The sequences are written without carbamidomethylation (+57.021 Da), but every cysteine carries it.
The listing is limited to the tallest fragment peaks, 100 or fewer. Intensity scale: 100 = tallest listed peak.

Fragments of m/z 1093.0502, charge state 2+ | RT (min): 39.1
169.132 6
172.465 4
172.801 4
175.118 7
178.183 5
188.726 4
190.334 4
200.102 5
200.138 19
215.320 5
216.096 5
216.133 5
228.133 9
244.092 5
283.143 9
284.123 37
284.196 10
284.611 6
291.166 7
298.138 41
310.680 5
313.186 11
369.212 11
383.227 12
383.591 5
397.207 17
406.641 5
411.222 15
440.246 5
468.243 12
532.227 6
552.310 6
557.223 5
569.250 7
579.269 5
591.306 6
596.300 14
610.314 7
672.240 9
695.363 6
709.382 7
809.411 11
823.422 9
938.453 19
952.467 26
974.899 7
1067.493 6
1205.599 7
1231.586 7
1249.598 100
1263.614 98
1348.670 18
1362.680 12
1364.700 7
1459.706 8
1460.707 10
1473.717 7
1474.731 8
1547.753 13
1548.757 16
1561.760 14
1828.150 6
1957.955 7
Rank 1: NLPGEIAQVPVDE[+14.0157]QETYLR
Confidence in the match: more likely than not, 70%
Could also be: NLPGE[+14.0157]IAQVPVDEQETYLR [less likely, 5%]; NLPGEIAQVPVDEQE[+14.0157]TYLR [less likely, 5%]
The doubt is over which residue is modified.
Source protein: GldJ (gldJ, A5FJM9)
Residues: 419-437
Identified fragments, taking the likeliest candidate:
y1: 175.12
a2: 200.14
b2: 228.13
internal PGE: 284.12
internal IAQ: 313.19
internal LPGE: 397.21
internal VPVD: 411.22
internal PGEIA: 468.24
y4: 552.31
internal PGEIAQ: 596.30
b7: 695.36
y6: 809.41
b8: 823.42
y7: 952.47
y8: 1067.49
y10: 1263.61
y11: 1362.68
y12-NH3: 1473.72
y12-NH3 isotope: 1474.73

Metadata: Taxon: Flavobacterium johnsoniae UW101. Recorded for this sample: strain: UW101; material: soluble fraction; extract: SDS-PAGE gel bands, trypsin digest. The proteins underwent trypsin digestion. The peptides were measured on Orbitrap Fusion Lumos.